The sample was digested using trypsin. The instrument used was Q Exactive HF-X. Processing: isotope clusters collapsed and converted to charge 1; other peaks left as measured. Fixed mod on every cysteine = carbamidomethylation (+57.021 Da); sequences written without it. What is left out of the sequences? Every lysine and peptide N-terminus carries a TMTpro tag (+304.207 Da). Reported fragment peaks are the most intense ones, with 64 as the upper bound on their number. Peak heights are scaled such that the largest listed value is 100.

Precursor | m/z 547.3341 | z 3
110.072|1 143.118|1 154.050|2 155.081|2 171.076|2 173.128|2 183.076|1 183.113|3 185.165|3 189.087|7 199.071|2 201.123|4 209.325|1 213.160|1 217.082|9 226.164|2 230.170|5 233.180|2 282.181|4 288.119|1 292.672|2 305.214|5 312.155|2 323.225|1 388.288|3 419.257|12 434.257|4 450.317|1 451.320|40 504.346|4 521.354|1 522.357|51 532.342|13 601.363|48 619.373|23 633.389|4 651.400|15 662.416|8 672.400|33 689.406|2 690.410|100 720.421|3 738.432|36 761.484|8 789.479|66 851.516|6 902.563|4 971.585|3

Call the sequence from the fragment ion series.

For precursor m/z 547.3341 and charge 3+: neutral mass 1638.980 Da.

The y series is read from the C-terminus and starts from water plus a proton (19.018):
y1 451.320: +432.302 = K(+304.21)
y2 522.357: +71.037 = A
y3 651.400: +129.043 = E
y4 738.432: +87.032 = S
y5 851.516: +113.084 = L/I
Last y ion to whole peptide (MH+): 788.47 = an open gap

Here is the b series, read from the N-terminus and starting from a proton (1.007):
b1 419.257: +418.250 = N with the terminal +304.21
b2 532.342: +113.085 = L/I
b3 619.373: +87.031 = S
b4 690.410: +71.037 = A
b5 789.479: +99.069 = V
b6 902.563: +113.084 = L/I

Record: peptide NISAVISEAK, matched; mass 1638.980 Da, calculated. The masses do not tell L from I, so that choice is not read from the ladders.

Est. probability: 0.99
Fragment annotation: 173.128 [int(IS-CO)]; 183.113 [int(IS-H2O)]; 185.165 [int(VI-CO)]; 189.087 [int(SE-CO)]; 199.071 [int(SE-H2O)]; 201.123 [int(IS)]; 213.160 [int(VI)]; 217.082 [int(SE)]; 226.164 [y1 2+]; 288.119 [int(SEA)]; 305.214 [intact tag]; 419.257 [b1]; 451.320 [y1]; 504.346 [a2]; 522.357 [y2]; 532.342 [b2]; 601.363 [b3-H2O]; 619.373 [b3]; 633.389 [y3-H2O]; 651.400 [y3]; 662.416 [a4]; 672.400 [b4-H2O]; 690.410 [b4]; 720.421 [y4-H2O]; 738.432 [y4]; 761.484 [a5]; 789.479 [b5]; 851.516 [y5]; 902.563 [b6]; 971.585 [b7-H2O]